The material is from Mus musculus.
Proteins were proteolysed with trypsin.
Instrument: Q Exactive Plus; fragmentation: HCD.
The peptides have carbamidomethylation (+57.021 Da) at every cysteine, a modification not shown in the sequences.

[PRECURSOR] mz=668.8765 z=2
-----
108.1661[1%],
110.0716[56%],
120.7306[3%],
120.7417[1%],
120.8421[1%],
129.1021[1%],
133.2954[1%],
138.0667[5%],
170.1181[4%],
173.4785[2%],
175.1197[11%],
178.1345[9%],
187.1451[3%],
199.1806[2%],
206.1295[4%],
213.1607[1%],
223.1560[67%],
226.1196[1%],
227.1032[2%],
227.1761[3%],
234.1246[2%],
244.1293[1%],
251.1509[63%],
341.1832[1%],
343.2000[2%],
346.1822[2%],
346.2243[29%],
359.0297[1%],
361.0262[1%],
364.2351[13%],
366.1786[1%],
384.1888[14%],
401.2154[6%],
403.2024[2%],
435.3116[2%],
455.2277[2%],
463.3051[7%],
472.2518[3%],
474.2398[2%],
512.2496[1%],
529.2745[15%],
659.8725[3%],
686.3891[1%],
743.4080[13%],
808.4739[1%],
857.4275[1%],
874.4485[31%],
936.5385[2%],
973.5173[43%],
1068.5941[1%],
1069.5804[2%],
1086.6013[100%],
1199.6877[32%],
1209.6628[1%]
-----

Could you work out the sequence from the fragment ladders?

A precursor at m/z 668.8765 with charge 2+ means a neutral mass of 1335.738 Da.

y series from the C-terminal end, starting value H2O + H+ (19.018):
y1 175.1197: +156.1019 = R
y3 401.2154: +226.0957 = tentatively E + P, order unknown
y4 472.2518: +71.0364 = A
y5 529.2745: +57.0227 = G
y? 743.4080: +214.1335 = tentatively L/I + T, order unknown
y? 874.4485: +131.0405 = M
y? 973.5173: +99.0688 = V
y? 1086.6013: +113.0840 = L/I
y? 1199.6877: +113.0864 = L/I
From: last y ion; to: whole peptide (MH+); difference: 137.06 = H

b series, read from the N-terminus, starting from a proton (1.007):
b2 251.1509: +250.1436 = tentatively H + L/I, order unknown
b3 364.2351: +113.0842 = L/I
b4 463.3051: +99.0700 = V
b? 808.4739: +345.1688 = residues left unassigned
b? 936.5385: +128.0646 = tentatively Q, or A + G, order unknown
Remaining mass between the last b ion and MH+ - H2O: 382.20 = residues left unassigned

These singly charged ions give only part of the sequence: HLLVM<214.1335>GA<226.0957>R. Each L may be isoleucine.

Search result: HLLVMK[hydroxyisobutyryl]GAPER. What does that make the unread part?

214.1335 Da is K[hydroxyisobutyryl], whose residues add up to 214.132.
226.0957 Da is PE, whose residues add up to 226.095.
Whole peptide: calculated 1335.733 Da, measured 1335.738.

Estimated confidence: probable
Ion assignments:
175.12 y1
401.22 y3
472.25 y4
529.27 y5
743.41 y6
874.45 y7
973.52 y8
1086.60 y9
1199.69 y10
251.15 b2
364.24 b3
463.31 b4
808.47 b6
936.54 b8
384.19 y3-NH3
455.23 y4-NH3
512.25 y5-NH3
857.43 y7-NH3
1068.59 y9-H2O
1069.58 y9-NH3
346.22 b3-H2O
223.16 a2
435.31 a4
659.87 precursor-H2O 2+
199.18 LL-CO internal
213.16 LV internal
226.12 GAP internal
227.10 PE internal
227.18 LL internal
343.20 K[hydroxyisobutyryl]GA internal
346.18 MK[hydroxyisobutyryl] internal
403.20 MK[hydroxyisobutyryl]G internal
474.24 MK[hydroxyisobutyryl]GA internal
110.07 imm H